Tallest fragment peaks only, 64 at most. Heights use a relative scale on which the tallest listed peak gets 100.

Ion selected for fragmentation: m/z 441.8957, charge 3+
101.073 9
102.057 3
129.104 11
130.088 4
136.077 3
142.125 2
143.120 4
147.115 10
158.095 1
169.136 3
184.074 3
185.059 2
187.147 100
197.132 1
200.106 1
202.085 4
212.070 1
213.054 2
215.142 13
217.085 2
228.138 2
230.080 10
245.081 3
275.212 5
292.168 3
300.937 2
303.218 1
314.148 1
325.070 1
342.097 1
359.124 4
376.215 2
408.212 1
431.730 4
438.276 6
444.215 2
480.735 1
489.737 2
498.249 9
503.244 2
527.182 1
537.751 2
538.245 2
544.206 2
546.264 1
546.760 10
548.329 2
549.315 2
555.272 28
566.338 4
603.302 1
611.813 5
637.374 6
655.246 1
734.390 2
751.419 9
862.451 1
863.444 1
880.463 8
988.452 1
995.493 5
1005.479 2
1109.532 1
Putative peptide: TLNDENAQYKK
ID confidence: confident
PTMs: none
Calculated mass: 1322.6466 Da
Intensity explained: 89%
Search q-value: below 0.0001
From protein: UDP-N-acetylmuramate--alanine ligase (KII88_01035, A0AB35FX59)
Taxon: Leuconostoc gelidum
Observed mass: 1322.665 Da
Identified fragments: 101.073 = imm. Q, 102.057 = imm. E, 129.104 = y1-H2O, 130.088 = y1-NH3, 136.077 = imm. Y, 147.115 = y1, 187.147 = a2, 197.132 = b2-H2O, 200.106 = int(AQ), 202.085 = int(ND-CO), 215.142 = b2, 217.085 = int(DE-CO), 228.138 = int(LN), 230.080 = int(ND), 245.081 = int(DE), 275.212 = y2, 292.168 = int(YK), 314.148 = int(NAQ), 359.124 = int(NDE), 376.215 = y6^2, 408.212 = y10^3, 431.730 = y7-H2O^2, 438.276 = y3, 444.215 = b4, 489.737 = y8-NH3^2, 498.249 = y8^2, 546.264 = y9-H2O^2, 546.760 = y9-NH3^2, 548.329 = y4-H2O, 549.315 = y4-NH3, 555.272 = y9^2, 566.338 = y4, 603.302 = y10-NH3^2, 611.813 = y10^2, 637.374 = y5, 734.390 = y6-NH3, 751.419 = y6, 862.451 = y7-H2O, 863.444 = y7-NH3, 880.463 = y7, 995.493 = y8, 1109.532 = y9

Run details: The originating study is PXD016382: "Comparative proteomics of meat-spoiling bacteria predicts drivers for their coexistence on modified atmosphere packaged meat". The sample: material: bacterial cells; medium: meat simulation medium; time: exponential growth phase. The protein sample was treated with trypsin for digestion. Mass spectrometer Q Exactive HF-X, fragmentation HCD.